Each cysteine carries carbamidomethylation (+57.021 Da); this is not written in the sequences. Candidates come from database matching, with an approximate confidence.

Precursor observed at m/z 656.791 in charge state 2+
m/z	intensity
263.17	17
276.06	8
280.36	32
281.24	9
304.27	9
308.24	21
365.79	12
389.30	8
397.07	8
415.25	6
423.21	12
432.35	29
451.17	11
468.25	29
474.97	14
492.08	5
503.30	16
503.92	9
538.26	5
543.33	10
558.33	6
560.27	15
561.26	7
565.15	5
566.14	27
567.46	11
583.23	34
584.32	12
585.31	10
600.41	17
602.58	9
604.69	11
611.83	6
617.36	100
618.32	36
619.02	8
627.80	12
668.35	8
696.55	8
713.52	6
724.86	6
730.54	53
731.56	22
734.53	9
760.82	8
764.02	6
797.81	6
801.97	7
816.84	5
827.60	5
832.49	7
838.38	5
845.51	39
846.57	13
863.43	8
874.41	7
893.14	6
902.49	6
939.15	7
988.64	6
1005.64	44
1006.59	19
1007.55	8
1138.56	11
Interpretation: CFCDLGKQER
Match confidence: confident
Mods: only the fixed ones | Formula: C53H85N17O18S2 | Calculated mass: 1311.5700 Da | Explained intensity: 66% | Order taken from the database: C1-F2
Assignments:
* 280.36 = a2
* 304.27 = y2
* 308.24 = b2
* 365.79 = y6 2+
* 415.25 = y3-NH3
* 432.35 = y3
* 468.25 = b3
* 503.30 = y8 2+
* 543.33 = y4-NH3
* 560.27 = y4
* 561.26 = y4 isotope
* 565.15 = b4-H2O
* 583.23 = b4
* 584.32 = b4 isotope
* 600.41 = y5-NH3
* 617.36 = y5
* 618.32 = y5 isotope
* 668.35 = a5
* 713.52 = y6-NH3
* 730.54 = y6
* 731.56 = y6 isotope
* 827.60 = y7-H2O
* 845.51 = y7
* 846.57 = y7 isotope
* 863.43 = b7-H2O
* 1005.64 = y8
* 1006.59 = y8 isotope
* 1138.56 = b9

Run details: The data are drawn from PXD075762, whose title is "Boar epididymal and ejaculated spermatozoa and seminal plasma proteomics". Sample organism: Sus scrofa domesticus. Sample conditions: strain: Pietrain; material: ejaculated spermatozoa; health: mature fertile; fraction: gel band 18; extract: SDS extraction, SDS-PAGE in-gel tryptic digest. The protease used was trypsin. MS/MS on LTQ Orbitrap Velos, fragmentation by CID. MS2 resolution: low (0.5 m/z tolerance).